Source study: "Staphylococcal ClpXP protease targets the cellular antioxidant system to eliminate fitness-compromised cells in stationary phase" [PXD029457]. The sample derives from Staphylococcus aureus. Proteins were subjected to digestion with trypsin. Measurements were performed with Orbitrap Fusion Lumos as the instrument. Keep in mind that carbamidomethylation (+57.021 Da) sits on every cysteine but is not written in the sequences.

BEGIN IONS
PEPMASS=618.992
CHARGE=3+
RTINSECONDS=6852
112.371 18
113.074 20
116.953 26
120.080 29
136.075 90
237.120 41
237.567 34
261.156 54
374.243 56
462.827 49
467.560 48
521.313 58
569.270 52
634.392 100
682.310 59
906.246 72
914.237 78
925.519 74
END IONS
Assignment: NNTGSLIETYQIFLNK [90%]
Mods: none | Elemental formula: C83H131N21O27 | Measured neutral mass: 1853.954 Da | Order not shown by the fragments: N1-T9, Y10-Q11, N15-K16
Annotation:
634.39,y5
136.08,imm Y
925.52,y7
521.31,y4
374.24,y3
261.16,y2
569.27,b6-H2O
120.08,imm F